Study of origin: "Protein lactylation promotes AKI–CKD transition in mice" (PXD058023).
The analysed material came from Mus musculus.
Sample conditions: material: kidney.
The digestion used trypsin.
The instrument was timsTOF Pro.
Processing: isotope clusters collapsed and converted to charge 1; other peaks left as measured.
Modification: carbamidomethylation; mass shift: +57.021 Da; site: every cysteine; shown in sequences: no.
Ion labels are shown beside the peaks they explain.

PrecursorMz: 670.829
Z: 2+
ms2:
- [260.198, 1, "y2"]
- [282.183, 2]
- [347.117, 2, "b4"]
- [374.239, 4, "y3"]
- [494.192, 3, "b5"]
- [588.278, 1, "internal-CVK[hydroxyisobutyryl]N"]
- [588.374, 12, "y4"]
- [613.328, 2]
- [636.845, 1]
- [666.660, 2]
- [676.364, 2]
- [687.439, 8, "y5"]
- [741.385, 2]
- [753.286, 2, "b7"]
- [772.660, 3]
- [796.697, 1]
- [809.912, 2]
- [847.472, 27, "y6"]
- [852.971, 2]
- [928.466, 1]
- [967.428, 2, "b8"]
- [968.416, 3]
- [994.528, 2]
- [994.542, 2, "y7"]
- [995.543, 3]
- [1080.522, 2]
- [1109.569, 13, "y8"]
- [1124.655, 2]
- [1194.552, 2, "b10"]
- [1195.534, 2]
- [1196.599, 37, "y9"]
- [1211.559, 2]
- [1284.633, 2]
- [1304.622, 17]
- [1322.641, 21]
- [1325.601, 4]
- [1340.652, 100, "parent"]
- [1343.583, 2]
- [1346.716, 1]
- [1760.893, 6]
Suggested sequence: GSSDFCVK[hydroxyisobutyryl]NIK [highly likely, 90%]
Calculated monoisotopic mass: 1339.6442 Da
Bond coverage: 9 of 10
Protein match: Putative adenosylhomocysteinase 3 (Ahcyl2, Q68FL4)
Location: 184-194
Measured neutral mass: 1339.643 Da
Residues whose order the peaks leave open: G1-S2